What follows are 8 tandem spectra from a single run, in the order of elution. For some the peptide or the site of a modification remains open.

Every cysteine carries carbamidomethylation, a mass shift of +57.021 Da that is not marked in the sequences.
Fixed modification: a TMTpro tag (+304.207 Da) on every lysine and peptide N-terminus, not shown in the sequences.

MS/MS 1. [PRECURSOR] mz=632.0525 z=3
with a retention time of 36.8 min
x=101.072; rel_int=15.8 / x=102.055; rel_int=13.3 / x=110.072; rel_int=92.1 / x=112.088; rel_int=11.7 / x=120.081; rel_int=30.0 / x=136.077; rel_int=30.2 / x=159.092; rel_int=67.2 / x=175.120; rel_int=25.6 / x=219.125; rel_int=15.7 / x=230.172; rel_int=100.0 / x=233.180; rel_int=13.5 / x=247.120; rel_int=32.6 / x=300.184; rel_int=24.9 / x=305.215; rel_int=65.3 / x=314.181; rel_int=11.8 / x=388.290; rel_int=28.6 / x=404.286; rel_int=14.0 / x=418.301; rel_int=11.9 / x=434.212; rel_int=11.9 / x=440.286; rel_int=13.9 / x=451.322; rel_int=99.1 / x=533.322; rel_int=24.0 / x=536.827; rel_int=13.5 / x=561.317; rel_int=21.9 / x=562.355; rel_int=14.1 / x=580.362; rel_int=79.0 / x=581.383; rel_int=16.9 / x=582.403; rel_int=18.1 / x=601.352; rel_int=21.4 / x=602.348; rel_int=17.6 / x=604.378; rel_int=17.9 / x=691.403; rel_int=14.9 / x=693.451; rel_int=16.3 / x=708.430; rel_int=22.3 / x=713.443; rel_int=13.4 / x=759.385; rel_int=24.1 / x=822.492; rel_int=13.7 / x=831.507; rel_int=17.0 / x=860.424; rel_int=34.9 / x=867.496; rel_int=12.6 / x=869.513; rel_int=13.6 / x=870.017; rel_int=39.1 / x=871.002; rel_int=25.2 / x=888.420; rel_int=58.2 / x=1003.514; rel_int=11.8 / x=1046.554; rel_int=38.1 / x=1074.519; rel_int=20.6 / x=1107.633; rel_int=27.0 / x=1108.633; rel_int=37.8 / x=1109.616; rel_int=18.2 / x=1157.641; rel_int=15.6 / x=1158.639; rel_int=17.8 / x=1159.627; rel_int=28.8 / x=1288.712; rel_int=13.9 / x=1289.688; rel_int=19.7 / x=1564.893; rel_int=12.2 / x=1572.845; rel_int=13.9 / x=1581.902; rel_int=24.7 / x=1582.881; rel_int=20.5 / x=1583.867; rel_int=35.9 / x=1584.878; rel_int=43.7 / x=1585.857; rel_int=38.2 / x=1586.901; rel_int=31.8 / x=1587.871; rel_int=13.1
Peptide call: KMGFEIEK
Conf.: 0.98
Runners-up: none in contention
Protein match: Ataxin-10 (Atxn10, P28658)
Neutral mass: 1893.136 Da
Stretches of unproven order: M2-F4
Fragment annotation:
y1	451.322
y2	580.362
y3	693.451
y4	822.492
y7	1157.641
b4++	536.827
b5++	601.352
y2-H2O	562.355
immonium E	102.055
immonium F	120.081
tag ion	305.215
y7 isotope	1158.639

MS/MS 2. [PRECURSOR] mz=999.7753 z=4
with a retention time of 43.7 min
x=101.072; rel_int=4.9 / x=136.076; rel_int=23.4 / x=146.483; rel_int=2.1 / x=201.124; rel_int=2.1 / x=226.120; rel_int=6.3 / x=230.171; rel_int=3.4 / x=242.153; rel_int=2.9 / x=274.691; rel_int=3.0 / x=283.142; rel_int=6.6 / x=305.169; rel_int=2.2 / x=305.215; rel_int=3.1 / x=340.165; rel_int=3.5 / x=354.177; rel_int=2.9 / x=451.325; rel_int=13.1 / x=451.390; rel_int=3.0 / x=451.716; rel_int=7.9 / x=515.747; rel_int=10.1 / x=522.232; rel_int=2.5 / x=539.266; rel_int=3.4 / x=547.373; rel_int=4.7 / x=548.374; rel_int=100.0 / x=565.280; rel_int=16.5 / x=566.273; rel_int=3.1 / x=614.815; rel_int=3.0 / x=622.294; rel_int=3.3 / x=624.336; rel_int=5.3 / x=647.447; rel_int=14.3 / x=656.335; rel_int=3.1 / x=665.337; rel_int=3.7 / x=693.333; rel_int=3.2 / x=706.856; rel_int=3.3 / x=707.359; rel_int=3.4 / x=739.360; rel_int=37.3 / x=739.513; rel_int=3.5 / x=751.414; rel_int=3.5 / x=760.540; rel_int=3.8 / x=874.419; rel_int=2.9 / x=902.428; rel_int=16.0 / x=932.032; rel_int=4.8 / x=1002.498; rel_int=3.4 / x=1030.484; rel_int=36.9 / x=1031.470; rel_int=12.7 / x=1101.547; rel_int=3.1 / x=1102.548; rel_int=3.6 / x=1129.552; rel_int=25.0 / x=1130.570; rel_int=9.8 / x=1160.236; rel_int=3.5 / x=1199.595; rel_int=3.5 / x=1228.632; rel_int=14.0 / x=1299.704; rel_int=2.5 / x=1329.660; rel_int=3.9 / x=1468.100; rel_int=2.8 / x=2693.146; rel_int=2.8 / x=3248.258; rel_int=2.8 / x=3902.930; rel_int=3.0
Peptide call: FGDDYQVVTTSSSGSGLQPQGPGQGPQQQLVPK
Conf.: 0.90
Runners-up: none in contention
Protein match: G protein-activated inward rectifier potassium channel 1 (Kcnj3, P63250)
Neutral mass: 3995.072 Da
Stretches of unproven order: F1-D3, T10-Q18, P19-Q29
Fragment annotation:
y1	451.325
y2	548.374
y2++	274.691
y3	647.447
y4	760.540
y15++	932.032
b3	624.336
b4	739.360
b5	902.428
b6	1030.484
b7	1129.552
b8	1228.632
b9	1329.660
a6	1002.498
internal VT	201.124
internal QP	226.120
internal LQ	242.153
internal PQG	283.142
internal QGPG	340.165
internal PQGPGQ	565.280
immonium Q	101.072
immonium Y	136.076
tag ion	305.215

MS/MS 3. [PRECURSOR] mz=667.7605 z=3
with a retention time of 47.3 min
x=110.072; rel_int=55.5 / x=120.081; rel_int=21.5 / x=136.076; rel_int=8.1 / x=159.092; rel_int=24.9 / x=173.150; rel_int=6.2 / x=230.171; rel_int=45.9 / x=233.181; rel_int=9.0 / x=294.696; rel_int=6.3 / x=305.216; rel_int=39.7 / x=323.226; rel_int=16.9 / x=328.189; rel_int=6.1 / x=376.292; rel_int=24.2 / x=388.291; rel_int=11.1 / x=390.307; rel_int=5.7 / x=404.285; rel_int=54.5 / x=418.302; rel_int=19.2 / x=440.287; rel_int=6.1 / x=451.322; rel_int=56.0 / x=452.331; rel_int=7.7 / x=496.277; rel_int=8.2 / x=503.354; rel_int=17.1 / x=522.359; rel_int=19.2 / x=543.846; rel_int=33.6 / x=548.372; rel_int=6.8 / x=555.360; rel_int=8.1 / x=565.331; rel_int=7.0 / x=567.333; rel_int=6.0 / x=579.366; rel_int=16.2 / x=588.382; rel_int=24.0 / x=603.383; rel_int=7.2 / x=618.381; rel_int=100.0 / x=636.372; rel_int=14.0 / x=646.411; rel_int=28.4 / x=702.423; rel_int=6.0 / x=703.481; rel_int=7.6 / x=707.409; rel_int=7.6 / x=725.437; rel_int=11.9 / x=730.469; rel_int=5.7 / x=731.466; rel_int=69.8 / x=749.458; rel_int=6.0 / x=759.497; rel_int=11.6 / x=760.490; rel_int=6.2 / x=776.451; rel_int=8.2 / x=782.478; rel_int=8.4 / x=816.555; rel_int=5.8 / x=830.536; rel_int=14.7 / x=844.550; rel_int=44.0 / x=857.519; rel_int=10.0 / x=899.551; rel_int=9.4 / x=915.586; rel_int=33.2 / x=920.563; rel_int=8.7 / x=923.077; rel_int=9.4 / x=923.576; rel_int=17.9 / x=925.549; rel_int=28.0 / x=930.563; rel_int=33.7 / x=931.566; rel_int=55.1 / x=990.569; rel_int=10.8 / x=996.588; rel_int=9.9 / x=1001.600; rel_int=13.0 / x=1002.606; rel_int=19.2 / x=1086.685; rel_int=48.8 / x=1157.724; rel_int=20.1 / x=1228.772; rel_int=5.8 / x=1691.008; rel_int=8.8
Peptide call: QRAAAIPPIQVTK
Conf.: 0.35
Runners-up: LM(ox)RGLEKPK at M+1 - 0.25
Neutral mass: 2000.260 Da
Fragment annotation (first sequence):
y1	451.322
y7	1086.685
y7++	543.846
b6	915.586
b11++	725.437
tag ion	305.216

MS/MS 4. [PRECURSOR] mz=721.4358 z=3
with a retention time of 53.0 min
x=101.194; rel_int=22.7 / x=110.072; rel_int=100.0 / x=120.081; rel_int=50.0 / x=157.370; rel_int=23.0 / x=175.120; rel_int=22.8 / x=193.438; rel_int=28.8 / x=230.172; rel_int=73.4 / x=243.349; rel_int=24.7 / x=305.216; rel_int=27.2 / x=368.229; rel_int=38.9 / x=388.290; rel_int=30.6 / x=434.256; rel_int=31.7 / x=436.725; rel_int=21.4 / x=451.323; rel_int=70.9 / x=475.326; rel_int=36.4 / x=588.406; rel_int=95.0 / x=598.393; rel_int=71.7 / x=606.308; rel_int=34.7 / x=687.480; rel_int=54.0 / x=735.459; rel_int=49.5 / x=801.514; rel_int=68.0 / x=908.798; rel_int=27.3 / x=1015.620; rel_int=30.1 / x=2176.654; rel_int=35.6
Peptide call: LGIVNVDEAVLHFK
Conf.: 0.99
Runners-up: none in contention
Protein match: Phosphoinositide 3-kinase adapter protein 1 (Pik3ap1, Q9EQ32)
Neutral mass: 2161.286 Da
Stretches of unproven order: L1-G2, V6-D7, E8-L11
Fragment annotation:
y1	451.323
y2	598.393
y3	735.459
y3++	368.229
b2	475.326
b3	588.406
b4	687.480
b5	801.514
b7	1015.620
immonium H	110.072
immonium F	120.081
tag ion	305.216

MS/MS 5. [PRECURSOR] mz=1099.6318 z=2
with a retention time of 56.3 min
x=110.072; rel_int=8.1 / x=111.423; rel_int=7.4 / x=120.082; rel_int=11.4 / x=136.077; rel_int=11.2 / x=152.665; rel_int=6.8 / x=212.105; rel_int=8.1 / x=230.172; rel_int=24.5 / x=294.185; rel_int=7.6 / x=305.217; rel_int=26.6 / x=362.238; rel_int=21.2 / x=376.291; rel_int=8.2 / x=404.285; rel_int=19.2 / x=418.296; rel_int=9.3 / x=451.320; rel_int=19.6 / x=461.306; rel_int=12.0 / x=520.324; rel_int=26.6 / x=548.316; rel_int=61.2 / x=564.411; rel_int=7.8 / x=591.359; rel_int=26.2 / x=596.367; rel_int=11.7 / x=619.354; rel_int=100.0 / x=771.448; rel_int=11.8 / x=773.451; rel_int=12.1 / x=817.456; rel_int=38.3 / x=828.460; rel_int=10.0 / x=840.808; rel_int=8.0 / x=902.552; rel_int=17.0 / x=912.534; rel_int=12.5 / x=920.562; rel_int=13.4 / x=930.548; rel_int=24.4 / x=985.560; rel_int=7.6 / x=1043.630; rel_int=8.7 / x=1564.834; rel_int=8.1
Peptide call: VGYFGPTQFYVALK
Conf.: 0.90
Runners-up: none in contention
Protein match: RalBP1-associated Eps domain-containing protein 2 (Reps2, Q80XA6)
Neutral mass: 2197.249 Da
Stretches of unproven order: Y3-F4, P6-A12
Fragment annotation:
y1	451.320
y2	564.411
b1	404.285
b2	461.306
b4	771.448
b5	828.460
a1	376.291
a3	596.367
immonium F	120.082
immonium Y	136.077
tag ion	305.217

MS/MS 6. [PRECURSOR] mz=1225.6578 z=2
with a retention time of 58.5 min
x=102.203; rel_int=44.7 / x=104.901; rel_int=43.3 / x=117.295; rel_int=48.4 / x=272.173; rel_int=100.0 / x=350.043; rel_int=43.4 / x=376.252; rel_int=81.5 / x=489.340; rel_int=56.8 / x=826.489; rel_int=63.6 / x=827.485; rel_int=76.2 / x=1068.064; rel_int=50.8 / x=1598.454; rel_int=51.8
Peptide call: ALWEETSFQLDLLQAEPR
Conf.: 0.60
Runners-up: none in contention
Neutral mass: 2449.301 Da
Fragment annotation:
y2	272.173
y7	826.489
b1	376.252
b2	489.340

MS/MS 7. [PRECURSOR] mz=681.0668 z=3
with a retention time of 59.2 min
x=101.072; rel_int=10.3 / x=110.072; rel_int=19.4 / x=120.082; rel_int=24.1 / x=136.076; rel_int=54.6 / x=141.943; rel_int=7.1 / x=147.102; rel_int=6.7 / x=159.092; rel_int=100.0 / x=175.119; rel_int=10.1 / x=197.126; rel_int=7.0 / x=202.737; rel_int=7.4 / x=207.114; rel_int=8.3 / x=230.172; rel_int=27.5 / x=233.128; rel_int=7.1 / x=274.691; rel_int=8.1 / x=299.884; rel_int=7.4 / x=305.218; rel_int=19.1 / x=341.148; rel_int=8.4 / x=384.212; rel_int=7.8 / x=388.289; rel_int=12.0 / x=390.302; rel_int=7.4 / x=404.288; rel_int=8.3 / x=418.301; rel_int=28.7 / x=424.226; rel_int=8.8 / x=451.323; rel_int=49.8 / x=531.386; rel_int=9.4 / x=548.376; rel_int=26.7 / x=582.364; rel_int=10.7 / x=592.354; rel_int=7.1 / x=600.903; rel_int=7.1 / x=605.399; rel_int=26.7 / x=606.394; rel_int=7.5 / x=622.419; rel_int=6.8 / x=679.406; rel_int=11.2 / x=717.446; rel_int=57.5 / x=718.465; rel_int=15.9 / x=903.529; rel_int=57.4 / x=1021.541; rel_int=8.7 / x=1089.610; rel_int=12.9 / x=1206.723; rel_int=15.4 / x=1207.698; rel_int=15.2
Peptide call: ILGEWWYALGPK
Conf.: 0.99
Runners-up: none in contention
Protein match: Protein capicua homolog (Cic, Q924A2)
Neutral mass: 2040.179 Da
Stretches of unproven order: G3-E4, Y7-L9
Fragment annotation:
y1	451.323
y2	548.376
y2++	274.691
y3	605.399
b1	418.301
b2	531.386
b4	717.446
b5	903.529
b6	1089.610
a1	390.302
immonium Y	136.076
immonium W	159.092
tag ion	305.218

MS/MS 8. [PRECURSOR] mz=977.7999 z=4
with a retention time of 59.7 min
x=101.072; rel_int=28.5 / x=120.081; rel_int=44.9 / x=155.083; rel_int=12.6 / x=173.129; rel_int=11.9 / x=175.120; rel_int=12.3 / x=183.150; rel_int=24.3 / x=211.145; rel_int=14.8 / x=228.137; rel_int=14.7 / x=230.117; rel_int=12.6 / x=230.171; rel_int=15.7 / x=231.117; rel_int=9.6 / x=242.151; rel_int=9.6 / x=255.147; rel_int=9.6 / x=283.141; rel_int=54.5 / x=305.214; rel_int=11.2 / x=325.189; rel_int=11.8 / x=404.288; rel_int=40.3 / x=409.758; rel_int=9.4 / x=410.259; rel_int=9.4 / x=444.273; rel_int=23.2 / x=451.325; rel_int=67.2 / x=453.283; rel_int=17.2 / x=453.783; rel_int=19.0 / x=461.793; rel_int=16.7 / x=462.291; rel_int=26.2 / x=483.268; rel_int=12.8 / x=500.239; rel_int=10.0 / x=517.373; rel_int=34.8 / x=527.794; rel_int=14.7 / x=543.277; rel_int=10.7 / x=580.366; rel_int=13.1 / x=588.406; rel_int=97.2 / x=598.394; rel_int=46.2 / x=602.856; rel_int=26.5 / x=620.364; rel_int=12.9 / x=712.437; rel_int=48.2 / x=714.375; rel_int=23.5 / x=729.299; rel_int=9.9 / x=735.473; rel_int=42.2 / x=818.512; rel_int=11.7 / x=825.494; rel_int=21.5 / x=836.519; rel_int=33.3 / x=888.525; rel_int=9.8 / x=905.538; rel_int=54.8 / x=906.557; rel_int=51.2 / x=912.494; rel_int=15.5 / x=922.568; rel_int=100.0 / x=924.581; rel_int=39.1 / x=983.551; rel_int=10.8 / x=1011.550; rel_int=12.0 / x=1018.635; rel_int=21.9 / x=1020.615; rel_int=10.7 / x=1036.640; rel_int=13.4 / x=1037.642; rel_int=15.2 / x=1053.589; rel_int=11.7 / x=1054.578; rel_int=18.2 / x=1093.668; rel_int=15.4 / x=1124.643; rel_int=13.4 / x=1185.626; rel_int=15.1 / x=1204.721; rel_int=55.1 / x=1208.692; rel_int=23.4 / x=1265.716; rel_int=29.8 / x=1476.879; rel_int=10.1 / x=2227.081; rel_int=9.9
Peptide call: VLAFTSIGDGPLSSDIQVITQTGVPGQPLNFK
Conf.: 0.90
Runners-up: none in contention
Protein match: Receptor-type tyrosine-protein phosphatase delta (Ptprd, Q64487)
Neutral mass: 3907.170 Da
Stretches of unproven order: S6-I7, P11-V24, P25-Q27, P28-L29
Fragment annotation:
y1	451.325
y2	598.394
y3	712.437
y5	922.568
y5++	461.793
y8	1204.721
y8++	602.856
b1	404.288
b2	517.373
b3	588.406
b4	735.473
b5	836.519
b7	1036.640
b8	1093.668
b9	1208.692
b10	1265.716
y5-NH3++	453.283
b5-H2O	818.512
b6-H2O	905.538
b7-H2O	1018.635
internal GP	155.083
internal PL-CO	183.150
internal PL	211.145
internal QV	228.137
internal TQ	230.117
internal IQ	242.151
internal PGQ	283.141
internal PLN	325.189
internal PLSSD	500.239
immonium Q	101.072
immonium F	120.081
y5-NH3++ isotope	453.783
b7 isotope	1037.642

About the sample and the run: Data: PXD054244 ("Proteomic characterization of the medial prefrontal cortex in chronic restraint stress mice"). Organism of origin: Mus musculus. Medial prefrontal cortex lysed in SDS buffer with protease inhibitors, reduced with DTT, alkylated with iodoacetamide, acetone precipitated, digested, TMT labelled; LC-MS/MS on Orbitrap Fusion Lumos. Experimental condition: material: medial prefrontal cortex. For digestion, trypsin was used. Instrument used: Orbitrap Fusion Lumos.